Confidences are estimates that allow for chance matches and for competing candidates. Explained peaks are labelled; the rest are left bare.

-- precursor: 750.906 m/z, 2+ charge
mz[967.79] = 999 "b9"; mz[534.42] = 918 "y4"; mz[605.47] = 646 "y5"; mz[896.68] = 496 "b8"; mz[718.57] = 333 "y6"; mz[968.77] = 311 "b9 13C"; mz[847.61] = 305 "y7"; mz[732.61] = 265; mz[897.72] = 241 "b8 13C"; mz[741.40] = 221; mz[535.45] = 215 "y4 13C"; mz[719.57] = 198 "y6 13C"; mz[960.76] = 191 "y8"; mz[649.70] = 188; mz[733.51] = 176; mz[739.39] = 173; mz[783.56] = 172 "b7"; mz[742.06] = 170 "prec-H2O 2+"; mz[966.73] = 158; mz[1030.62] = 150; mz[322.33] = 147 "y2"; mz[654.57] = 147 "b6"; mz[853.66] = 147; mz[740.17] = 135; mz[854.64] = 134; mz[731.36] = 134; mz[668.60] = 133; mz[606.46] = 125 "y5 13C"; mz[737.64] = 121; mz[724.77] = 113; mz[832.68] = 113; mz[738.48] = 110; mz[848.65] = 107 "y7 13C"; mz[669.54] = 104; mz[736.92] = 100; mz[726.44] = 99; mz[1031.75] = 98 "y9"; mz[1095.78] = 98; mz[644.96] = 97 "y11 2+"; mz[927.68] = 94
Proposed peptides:
* LVEQALEIAPDFR, probability 99%
Calculated mass: 1499.7984 Da; Matched intensity: 67%; Backbone bonds with an ion: 8 of 12; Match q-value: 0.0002; Stretches of unproven order: L1-V2, E3-Q4, P10-D11, F12-R13

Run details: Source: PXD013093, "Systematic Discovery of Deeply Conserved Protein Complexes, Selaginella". This sample is of Selaginella moellendorffii origin. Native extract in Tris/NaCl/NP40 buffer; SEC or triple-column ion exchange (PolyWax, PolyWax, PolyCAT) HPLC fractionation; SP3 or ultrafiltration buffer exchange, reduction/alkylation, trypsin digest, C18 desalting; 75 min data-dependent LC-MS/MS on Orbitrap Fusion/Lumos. Sample conditions: run type: fraction series; material: green tissue; extract: native protein extract, size exclusion chromatography; fraction: SEC fraction 06. Cleaved with trypsin. Instrument: Orbitrap Fusion Lumos. Expect fragment mass errors of up to 0.5 m/z.